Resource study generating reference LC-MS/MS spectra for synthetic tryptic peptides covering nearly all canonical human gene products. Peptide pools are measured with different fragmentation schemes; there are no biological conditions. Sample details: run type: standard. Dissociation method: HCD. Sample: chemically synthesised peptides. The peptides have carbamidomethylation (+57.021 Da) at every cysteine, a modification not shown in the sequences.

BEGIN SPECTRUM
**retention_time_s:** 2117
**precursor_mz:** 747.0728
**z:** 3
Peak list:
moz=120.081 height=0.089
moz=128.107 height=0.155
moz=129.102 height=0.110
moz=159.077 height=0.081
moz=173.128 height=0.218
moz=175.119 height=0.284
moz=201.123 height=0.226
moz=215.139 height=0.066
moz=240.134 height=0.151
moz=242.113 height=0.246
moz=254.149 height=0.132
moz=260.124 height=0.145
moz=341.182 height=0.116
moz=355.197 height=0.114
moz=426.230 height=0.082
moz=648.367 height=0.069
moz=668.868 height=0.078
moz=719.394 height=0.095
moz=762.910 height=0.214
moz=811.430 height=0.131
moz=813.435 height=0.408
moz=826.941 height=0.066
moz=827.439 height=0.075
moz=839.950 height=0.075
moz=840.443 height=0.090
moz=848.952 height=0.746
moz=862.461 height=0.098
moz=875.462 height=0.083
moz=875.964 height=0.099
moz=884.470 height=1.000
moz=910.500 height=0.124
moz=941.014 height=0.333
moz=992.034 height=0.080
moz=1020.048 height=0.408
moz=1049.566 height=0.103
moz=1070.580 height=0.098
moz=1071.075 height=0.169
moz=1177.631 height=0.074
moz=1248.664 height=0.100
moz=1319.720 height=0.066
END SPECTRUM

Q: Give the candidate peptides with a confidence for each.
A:
  VTGTLAATSTAAQRVYTTGTIR (99%)

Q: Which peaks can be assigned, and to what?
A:
m/z 159.077: internal-TG
m/z 173.128: a2
m/z 175.119: y1
m/z 201.123: b2
m/z 215.139: internal-TL
m/z 240.134: b3-18
m/z 242.113: internal-TGT-18
m/z 260.124: internal-TGT
m/z 341.182: b4-18
m/z 648.367: y6
m/z 668.868: y12(2+)
m/z 719.394: y13(2+)
m/z 762.910: y14(2+)
m/z 811.430: y7
m/z 813.435: y15(2+)
m/z 839.950: y16-18(2+)
m/z 840.443: y16-17(2+)
m/z 848.952: y16(2+)
m/z 875.462: y17-18(2+)
m/z 875.964: y17-17(2+)
m/z 884.470: y17(2+)
m/z 910.500: y8
m/z 941.014: y18(2+)
m/z 1020.048: y20(2+)
m/z 1049.566: y9-17
m/z 1070.580: y21(2+)
m/z 1071.075: y21(2+) iso1
m/z 1177.631: y10-17
m/z 1248.664: y11-17

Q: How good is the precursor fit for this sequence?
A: The computed m/z is 747.0729; the error is therefore -0.1 ppm.

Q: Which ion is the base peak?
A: You are looking at y17(2+) at m/z 884.470, which corresponds to the last 17 residues (AATSTAAQRVYTTGTIR), charge 2+.

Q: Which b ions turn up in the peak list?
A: b2.

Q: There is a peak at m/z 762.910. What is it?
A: What appears at m/z 762.910 is y14(2+), namely the last 14 residues (STAAQRVYTTGTIR), charge 2+.